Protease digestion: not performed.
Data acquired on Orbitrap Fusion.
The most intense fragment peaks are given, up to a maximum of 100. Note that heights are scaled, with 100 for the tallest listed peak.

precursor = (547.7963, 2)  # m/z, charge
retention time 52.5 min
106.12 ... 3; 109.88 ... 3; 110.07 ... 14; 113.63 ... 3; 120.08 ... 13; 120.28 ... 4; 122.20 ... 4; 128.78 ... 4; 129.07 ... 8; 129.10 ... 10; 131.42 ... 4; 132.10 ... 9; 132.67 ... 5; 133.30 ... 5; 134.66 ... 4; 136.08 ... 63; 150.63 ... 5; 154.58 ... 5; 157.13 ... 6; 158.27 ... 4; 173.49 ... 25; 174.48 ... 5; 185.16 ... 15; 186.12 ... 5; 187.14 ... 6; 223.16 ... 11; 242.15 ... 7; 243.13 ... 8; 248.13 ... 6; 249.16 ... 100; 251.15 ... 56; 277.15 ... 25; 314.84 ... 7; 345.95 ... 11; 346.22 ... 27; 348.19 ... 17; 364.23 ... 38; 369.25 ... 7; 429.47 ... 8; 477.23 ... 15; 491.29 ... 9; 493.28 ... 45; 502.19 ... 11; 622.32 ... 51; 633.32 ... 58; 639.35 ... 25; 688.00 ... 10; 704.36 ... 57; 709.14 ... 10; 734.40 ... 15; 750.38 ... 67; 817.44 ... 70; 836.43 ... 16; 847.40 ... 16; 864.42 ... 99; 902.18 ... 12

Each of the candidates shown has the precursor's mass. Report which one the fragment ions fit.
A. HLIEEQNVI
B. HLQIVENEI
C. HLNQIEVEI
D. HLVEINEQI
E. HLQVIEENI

Option A. The b and y ions that match come to 7 for A, 2 for B, 2 for C, 2 for D and 2 for E.

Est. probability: 99%
Marked peaks:
- b_7, 864.42
- b_6, 750.38
- b_2, 251.15
- b_5, 622.32
- b_4, 493.28
- b_3, 364.23
- b_3-H2O, 346.22
- a_7, 836.43
- b_7-NH3, 847.40
- imm. H, 110.07
- a_2, 223.16
- y_1, 132.10